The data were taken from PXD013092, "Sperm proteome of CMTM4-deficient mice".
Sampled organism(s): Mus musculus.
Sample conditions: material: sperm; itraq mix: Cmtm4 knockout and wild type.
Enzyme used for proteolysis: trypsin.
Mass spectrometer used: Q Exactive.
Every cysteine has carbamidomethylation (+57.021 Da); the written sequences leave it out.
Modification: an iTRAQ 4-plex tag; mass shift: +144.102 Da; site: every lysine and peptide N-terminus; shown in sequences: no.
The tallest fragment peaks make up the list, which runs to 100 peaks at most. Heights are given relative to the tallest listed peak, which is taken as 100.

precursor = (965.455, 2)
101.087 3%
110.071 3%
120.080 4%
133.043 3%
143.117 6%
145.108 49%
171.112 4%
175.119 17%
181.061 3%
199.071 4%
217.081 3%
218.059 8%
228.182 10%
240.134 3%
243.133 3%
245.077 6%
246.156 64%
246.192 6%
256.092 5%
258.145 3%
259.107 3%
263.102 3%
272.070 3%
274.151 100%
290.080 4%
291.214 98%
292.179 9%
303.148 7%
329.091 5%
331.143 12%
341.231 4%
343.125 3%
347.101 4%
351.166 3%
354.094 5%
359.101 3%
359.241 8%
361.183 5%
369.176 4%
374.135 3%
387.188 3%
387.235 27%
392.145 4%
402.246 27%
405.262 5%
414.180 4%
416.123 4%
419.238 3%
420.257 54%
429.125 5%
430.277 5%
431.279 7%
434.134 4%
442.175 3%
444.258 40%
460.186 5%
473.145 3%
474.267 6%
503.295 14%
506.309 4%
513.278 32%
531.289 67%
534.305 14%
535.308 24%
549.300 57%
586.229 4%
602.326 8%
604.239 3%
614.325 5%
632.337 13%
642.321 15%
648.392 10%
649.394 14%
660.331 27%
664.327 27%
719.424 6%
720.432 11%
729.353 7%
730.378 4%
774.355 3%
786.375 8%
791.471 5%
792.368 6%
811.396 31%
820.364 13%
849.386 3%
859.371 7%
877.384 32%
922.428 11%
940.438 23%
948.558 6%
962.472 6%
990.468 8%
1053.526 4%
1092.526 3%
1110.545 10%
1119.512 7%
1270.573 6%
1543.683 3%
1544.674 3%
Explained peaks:
120.080  immonium F
133.043  immonium C(cam)
143.117  int(LG-28)
145.108  intact tag
171.112  int(LG)
199.071  int(SE-18)
217.081  int(SE)
218.059  int(CG)
240.134  int(LGS-18)
243.133  int(IE)
245.077  int(DE)
246.156  a1
258.145  int(LGS)
263.102  int(FD)
272.070  int(EC-18)
274.151  b1
290.080  int(EC)
291.214  y1
329.091  int(ECG-18)
331.143  int(CGI)
347.101  int(ECG)
359.241  a2
374.135  int(EFD-18)
387.188  int(LGSE)
387.235  b2
392.145  int(EFD)
402.246  y2-18
420.257  y2
434.134  int(GSEC)
444.258  b3
460.186  int(ECGI)
503.295  a4
513.278  b4-18
531.289  b4
549.300  y3
632.337  a5
642.321  b5-18
660.331  b5
664.327  y4
792.368  a6
811.396  y5
820.364  b6
849.386  a7
859.371  b7-18
877.384  b7
922.428  y6-18
940.438  y6
962.472  a8
990.468  b8
1053.526  y7
1092.526  y8-18
1110.545  y8
1119.512  b9
1270.573  y9
1543.683  y12
1544.674  y12 isotope
Peptide: ELGSECGIEFDEEK, almost certain
Modified residues: only the fixed ones | Elemental formula: C76[13C]6H128N18[15N]2O31S | Calculated mass: 1928.8917 Da | Share of listed intensity explained: 79% | Bonds covered: 13 of 13 | Neutral mass: 1928.895 Da | Order taken from the database: none